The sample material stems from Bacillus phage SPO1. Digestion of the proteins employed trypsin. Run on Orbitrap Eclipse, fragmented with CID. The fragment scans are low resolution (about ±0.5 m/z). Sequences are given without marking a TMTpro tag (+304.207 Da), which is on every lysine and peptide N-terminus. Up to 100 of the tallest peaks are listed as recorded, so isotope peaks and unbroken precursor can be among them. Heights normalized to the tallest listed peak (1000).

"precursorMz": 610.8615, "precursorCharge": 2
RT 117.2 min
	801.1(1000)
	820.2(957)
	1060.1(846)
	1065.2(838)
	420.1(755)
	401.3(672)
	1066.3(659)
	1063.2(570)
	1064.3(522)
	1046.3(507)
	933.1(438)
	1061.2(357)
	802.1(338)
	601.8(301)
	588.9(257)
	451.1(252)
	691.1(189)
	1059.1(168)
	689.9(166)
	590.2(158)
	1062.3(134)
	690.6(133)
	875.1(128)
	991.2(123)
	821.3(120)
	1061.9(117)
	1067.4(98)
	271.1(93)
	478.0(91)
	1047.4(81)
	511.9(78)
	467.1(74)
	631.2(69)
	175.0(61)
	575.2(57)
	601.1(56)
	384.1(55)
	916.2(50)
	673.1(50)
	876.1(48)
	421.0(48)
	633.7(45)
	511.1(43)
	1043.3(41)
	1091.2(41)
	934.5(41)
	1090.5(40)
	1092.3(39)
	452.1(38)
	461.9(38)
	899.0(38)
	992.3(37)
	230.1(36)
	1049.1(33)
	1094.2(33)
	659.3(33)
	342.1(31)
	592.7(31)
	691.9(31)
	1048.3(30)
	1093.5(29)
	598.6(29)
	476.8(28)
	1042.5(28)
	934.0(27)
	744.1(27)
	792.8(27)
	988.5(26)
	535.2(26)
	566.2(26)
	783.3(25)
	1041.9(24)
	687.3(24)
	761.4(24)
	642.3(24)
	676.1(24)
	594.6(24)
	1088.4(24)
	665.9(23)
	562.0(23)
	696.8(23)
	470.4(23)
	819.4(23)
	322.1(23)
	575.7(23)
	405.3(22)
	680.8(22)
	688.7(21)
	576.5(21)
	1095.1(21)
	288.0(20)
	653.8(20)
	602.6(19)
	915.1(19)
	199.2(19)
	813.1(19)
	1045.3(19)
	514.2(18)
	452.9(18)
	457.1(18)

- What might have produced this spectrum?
  - DGLTEILR	99%

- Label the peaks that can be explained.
  y1 (175.0); y2-NH3 (271.1); y2 (288.0); y3-NH3 (384.1); y7++ or y3 (401.3); b1 (420.1); b1 isotope (421.0); b3 (590.2); precursor-H2O++ (601.8); y5 (631.2); b4-H2O (673.1); b4 (691.1); b4 isotope (691.9); y7-H2O (783.3); y7 (801.1); y7 isotope (802.1); b5 (820.2); b5 isotope (821.3); b6 (933.1); b6 isotope (934.0); b7 (1046.3); b7 isotope (1047.4)

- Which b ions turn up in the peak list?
  b1, b3, b4, b5, b6 and b7.